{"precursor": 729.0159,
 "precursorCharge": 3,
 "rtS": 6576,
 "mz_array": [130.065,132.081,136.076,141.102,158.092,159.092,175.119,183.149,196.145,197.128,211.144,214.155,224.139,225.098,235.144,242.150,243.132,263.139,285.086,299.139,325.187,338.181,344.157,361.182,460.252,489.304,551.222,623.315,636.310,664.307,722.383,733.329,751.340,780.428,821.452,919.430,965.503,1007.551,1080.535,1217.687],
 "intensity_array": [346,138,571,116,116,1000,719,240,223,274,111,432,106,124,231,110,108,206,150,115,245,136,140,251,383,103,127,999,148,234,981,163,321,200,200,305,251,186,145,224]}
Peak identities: 175.119 is y1, 361.182 is y3, 460.252 is y4, 623.315 is y5, 722.383 is y6, 821.452 is y7, 965.503 is y9, 1080.535 is y10, 551.222 is b4, 664.307 is b5, 751.340 is b6, 919.430 is b8, 158.092 is y1-NH3, 344.157 is y3-NH3, 733.329 is b6-H2O, 299.139 is a2, 636.310 is a5, 225.098 is internal-SH, 235.144 is internal-VY-CO, 263.139 is internal-VY, 338.181 is internal-SHL, 136.076 is immonium Y, 159.092 is immonium W
Peptide matches: {"YYSHLSPAWDGSVVYVADR": "99%"}
Chemical formula: C101H141N25O30
Calculated monoisotopic mass: 2184.0276 Da
Explained intensity: 70%
Backbone bonds with an ion: 12 of 18
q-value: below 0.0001
Protein: Outer membrane protein assembly factor BamB (bamB, B4EZT0)
Order not shown by the fragments: Y1-H4, P7-A8, G11-S12, A17-D18
Likely also present: QLPLNLYQIQTK, 2+, precursor 729.92. Ions: 242.150 is b2, 489.304 is y4, 780.428 is y6, 1007.551 is y8, 1217.687 is y10

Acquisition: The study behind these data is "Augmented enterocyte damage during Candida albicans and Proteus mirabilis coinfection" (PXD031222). Species in the dataset: Candida albicans and Proteus mirabilis HI4320. Recorded for this sample: strain: HI4320; medium: KBM cell culture medium; treatment: none (unconditioned medium); time: 5 h. Digest: trypsin. Mass spectrometer: Q Exactive HF.